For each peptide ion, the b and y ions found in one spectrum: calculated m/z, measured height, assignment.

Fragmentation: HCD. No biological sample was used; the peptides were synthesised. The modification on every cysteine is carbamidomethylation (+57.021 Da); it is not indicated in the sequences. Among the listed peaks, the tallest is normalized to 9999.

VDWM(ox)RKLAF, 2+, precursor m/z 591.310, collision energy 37
peak(166.086, 9999) y1
peak(215.103, 5000) b2
peak(237.123, 5000) y2
peak(350.207, 200) y3
peak(391.223, 200) y6^2
peak(401.182, 900) b3
peak(416.710, 700) b6^2
peak(473.252, 2400) b7^2
peak(478.302, 600) y4
peak(484.263, 3200) y7^2
peak(508.771, 900) b8^2
peak(541.776, 2600) y8^2
peak(634.404, 3300) y5
peak(704.318, 300) b5
peak(781.439, 1899) y6
peak(832.413, 1899) b6
peak(945.497, 600) b7
peak(967.518, 1700) y7
peak(1082.545, 1300) y8

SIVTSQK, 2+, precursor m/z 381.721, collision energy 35
peak(147.113, 3200) y1
peak(201.123, 9599) b2
peak(275.171, 2600) y2
peak(300.192, 200) b3
peak(362.203, 8500) y3
peak(463.251, 7997) y4
peak(562.320, 9999) y5
peak(675.404, 100) y6

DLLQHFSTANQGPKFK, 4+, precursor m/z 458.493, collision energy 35
peak(147.113, 7499) y1
peak(229.118, 9999) b2
peak(260.168, 1000) y4^2
peak(288.679, 1899) y5^2
peak(294.181, 6000) y2
peak(304.164, 700) b5^2
peak(342.202, 500) b3
peak(352.708, 500) y6^2
peak(409.730, 2400) y7^2
peak(445.248, 2500) y8^2
peak(454.570, 5200) y12^3
peak(495.772, 2300) y9^2
peak(519.329, 4199) y4
peak(534.951, 3501) y14^3
peak(539.288, 3601) y10^2
peak(576.350, 8197) y5
peak(607.320, 600) b5
peak(612.822, 3701) y11^2
peak(681.352, 5698) y12^2
peak(704.409, 1700) y6
peak(818.452, 2099) y7
peak(889.489, 1000) y8
peak(990.537, 500) y9
peak(1077.569, 1600) y10
peak(1224.637, 300) y11

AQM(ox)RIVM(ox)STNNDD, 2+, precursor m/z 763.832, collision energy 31
peak(200.103, 2700) b2
peak(249.072, 1999) y2
peak(347.138, 400) b3
peak(363.115, 1999) y3
peak(431.717, 1899) b7^2
peak(475.233, 600) b8^2
peak(477.158, 1600) y4
peak(503.239, 2800) b4
peak(578.205, 700) y5
peak(582.779, 800) b10^2
peak(616.324, 3899) b5
peak(639.800, 700) b11^2
peak(697.314, 400) b12^2
peak(715.392, 9999) b6
peak(812.273, 700) y7
peak(862.427, 9198) b7
peak(949.459, 2400) b8
peak(1050.507, 3999) b9
peak(1164.550, 2900) b10
peak(1180.526, 400) y10

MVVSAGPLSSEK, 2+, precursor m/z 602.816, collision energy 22
peak(147.113, 100) y1
peak(231.116, 9999) b2
peak(330.185, 3300) b3
peak(363.187, 300) y3
peak(394.711, 200) y8^2
peak(417.217, 1000) b4
peak(438.227, 100) y9^2
peak(450.219, 400) y4
peak(487.761, 3798) y10^2
peak(488.254, 1899) b5
peak(537.295, 400) y11^2
peak(545.275, 500) b6
peak(660.356, 1500) y6
peak(717.378, 5600) y7
peak(755.412, 100) b8
peak(788.415, 2700) y8
peak(875.447, 7597) y9
peak(974.515, 9901) y10
peak(1073.584, 600) y11

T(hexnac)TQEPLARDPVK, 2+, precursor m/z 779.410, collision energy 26
peak(147.113, 1500) y1
peak(343.234, 9999) y3
peak(576.822, 1300) y10^2
peak(614.362, 300) y5
peak(627.346, 400) y11^2
peak(895.536, 3701) y8
peak(1024.579, 900) y9
peak(1215.585, 5000) b9
peak(1411.706, 300) b11

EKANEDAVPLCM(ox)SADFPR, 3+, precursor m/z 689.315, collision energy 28
peak(175.119, 400) y1
peak(258.145, 100) b2
peak(272.172, 1200) y2
peak(379.669, 300) b7^2
peak(419.240, 2099) y3
peak(477.730, 400) b9^2
peak(500.205, 1800) y8^2
peak(534.267, 900) y4
peak(556.747, 200) y9^2
peak(572.267, 300) b5
peak(605.273, 9999) y10^2
peak(614.287, 300) b11^2
peak(654.807, 100) y11^2
peak(687.294, 300) b6
peak(692.336, 2600) y6
peak(758.332, 1899) b7
peak(839.372, 3899) y7
peak(857.400, 4599) b8
peak(954.453, 100) b9
peak(999.402, 2600) y8
peak(1067.537, 500) b10
peak(1112.486, 500) y9
peak(1209.539, 1700) y10
peak(1227.567, 100) b11

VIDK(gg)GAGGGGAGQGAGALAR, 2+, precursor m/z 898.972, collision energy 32
peak(175.119, 1000) y1
peak(246.156, 800) y2
peak(487.299, 1899) y5
peak(558.336, 600) y6
peak(570.325, 600) b4
peak(615.357, 2099) y7
peak(698.383, 900) b6
peak(735.382, 1899) y17^2
peak(792.896, 2099) y18^2
peak(800.437, 2800) y9
peak(871.474, 900) y10
peak(928.496, 1999) y11
peak(985.517, 2600) y12
peak(1042.539, 2700) y13
peak(1099.560, 9301) y14
peak(1170.597, 3798) y15
peak(1227.619, 9999) y16
peak(1584.784, 800) y18

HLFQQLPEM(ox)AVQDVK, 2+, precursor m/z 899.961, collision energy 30
peak(147.113, 1522) y1
peak(246.181, 3261) y2
peak(251.150, 9999) b2
peak(361.208, 1305) y3
peak(398.219, 2174) b3
peak(489.267, 1739) y4
peak(526.277, 1739) b4
peak(570.779, 435) b9^2
peak(588.335, 652) y5
peak(606.298, 435) b10^2
peak(654.336, 3044) b5
peak(659.372, 652) y6
peak(767.420, 7607) b6
peak(806.408, 217) y7
peak(993.515, 652) b8
peak(1032.503, 6523) y9
peak(1140.551, 435) b9
peak(1145.587, 1305) y10
peak(1211.588, 652) b10
peak(1273.646, 652) y11
peak(1310.656, 870) b11
peak(1401.704, 652) y12
peak(1548.773, 2174) y13
peak(1553.742, 652) b13

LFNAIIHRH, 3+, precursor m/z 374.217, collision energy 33
peak(156.077, 9999) y1
peak(225.122, 400) y3^2
peak(261.160, 300) b2
peak(281.664, 400) y4^2
peak(312.178, 2700) y2
peak(338.206, 700) y5^2
peak(373.725, 400) y6^2
peak(430.746, 600) y7^2
peak(449.237, 4099) y3
peak(504.280, 400) y8^2
peak(562.321, 6000) y4
peak(675.405, 2199) y5
peak(746.442, 2099) y6
peak(860.485, 400) y7

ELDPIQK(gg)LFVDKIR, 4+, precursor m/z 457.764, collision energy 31
peak(175.119, 800) y1
peak(208.653, 600) y3^2
peak(266.166, 700) y4^2
peak(288.203, 1100) y2
peak(315.700, 900) y5^2
peak(389.235, 2300) y6^2
peak(416.298, 1999) y3
peak(445.777, 1899) y7^2
peak(455.214, 400) b4
peak(458.614, 1100) y10^3
peak(490.965, 9999) y11^3
peak(526.293, 200) b8^2
peak(529.307, 1100) y12^3
peak(531.325, 4899) y4
peak(566.846, 3000) y8^2
peak(630.393, 4599) y5
peak(630.875, 4099) y9^2
peak(687.417, 3401) y10^2
peak(735.943, 800) y11^2
peak(777.462, 3601) y6
peak(890.546, 1500) y7
peak(1132.684, 300) y8

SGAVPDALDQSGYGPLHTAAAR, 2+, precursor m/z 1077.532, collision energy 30
peak(145.061, 1071) b2
peak(175.119, 1071) y1
peak(216.098, 7499) b3
peak(246.156, 833) y2
peak(315.166, 1786) b4
peak(317.193, 952) y3
peak(388.230, 1071) y4
peak(489.278, 2024) y5
peak(598.283, 357) b7
peak(626.337, 1666) y6
peak(664.839, 238) y13^2
peak(711.367, 238) b8
peak(722.352, 238) y14^2
peak(814.413, 1428) y16^2
peak(836.474, 1666) y8
peak(893.495, 3452) y9
peak(920.453, 9999) y18^2
peak(969.987, 833) y19^2
peak(1056.558, 1071) y10
peak(1113.580, 2262) y11
peak(1200.612, 2856) y12
peak(1328.671, 2500) y13
peak(1443.698, 1904) y14
peak(1556.782, 952) y15
peak(1627.819, 595) y16
peak(1665.787, 238) b17
peak(1839.898, 1310) y18

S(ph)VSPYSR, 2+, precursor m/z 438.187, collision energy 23
peak(175.119, 300) y1
peak(261.637, 1000) y4^2
peak(262.151, 500) y2
peak(267.074, 2500) b2
peak(305.153, 1899) y5^2
peak(354.106, 2500) b3
peak(425.214, 900) y3
peak(522.267, 9999) y4
peak(609.299, 9398) y5